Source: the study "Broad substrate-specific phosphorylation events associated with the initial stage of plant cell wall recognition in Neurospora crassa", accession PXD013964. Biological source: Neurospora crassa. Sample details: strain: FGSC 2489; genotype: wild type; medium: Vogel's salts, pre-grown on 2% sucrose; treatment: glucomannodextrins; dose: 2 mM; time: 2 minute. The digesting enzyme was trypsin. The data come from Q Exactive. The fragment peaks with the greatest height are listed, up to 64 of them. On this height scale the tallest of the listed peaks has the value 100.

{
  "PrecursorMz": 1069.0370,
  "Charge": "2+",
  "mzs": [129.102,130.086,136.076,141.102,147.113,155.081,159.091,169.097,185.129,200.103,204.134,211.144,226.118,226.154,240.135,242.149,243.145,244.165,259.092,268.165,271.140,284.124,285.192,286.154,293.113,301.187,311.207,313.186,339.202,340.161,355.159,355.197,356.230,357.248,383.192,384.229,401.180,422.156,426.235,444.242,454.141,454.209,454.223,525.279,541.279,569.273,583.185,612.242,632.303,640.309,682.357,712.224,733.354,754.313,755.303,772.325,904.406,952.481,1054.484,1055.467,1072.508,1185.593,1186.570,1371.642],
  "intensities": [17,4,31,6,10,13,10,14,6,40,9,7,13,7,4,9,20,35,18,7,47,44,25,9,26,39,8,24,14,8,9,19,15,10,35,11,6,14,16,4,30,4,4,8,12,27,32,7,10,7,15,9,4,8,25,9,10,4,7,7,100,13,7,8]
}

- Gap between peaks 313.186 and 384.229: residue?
  The interval measures 71.043 and matches alanine (A), residue mass 71.037.

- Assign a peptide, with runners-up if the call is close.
  AGAIAPADVWIPAGNTGME(me)PGK, 0.90

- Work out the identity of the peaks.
  * 129.10 = y1-18
* 130.09 = y1-17
* 147.11 = y1
* 159.09 = W immonium
* 200.10 = b3
* 204.13 = y2
* 226.12 = int(PAG)
* 240.14 = int(APA)
* 242.15 = int(GAI)
* 284.12 = int(PAD)
* 285.19 = a4
* 301.19 = y3
* 313.19 = b4
* 339.20 = int(IPAG)
* 340.16 = int(PAGN)
* 355.16 = int(APAD)
* 356.23 = a5
* 383.19 = int(PADV)
* 384.23 = b5
* 401.18 = int(DVW)
* 426.24 = y4-18
* 444.24 = y4
* 569.27 = int(PADVW)
* 632.30 = y6
* 682.36 = int(PADVWI)
* 733.35 = y7
* 904.41 = y9
* 952.48 = b10
* 1054.48 = y11-18
* 1055.47 = y11-17
* 1072.51 = y11
* 1185.59 = y12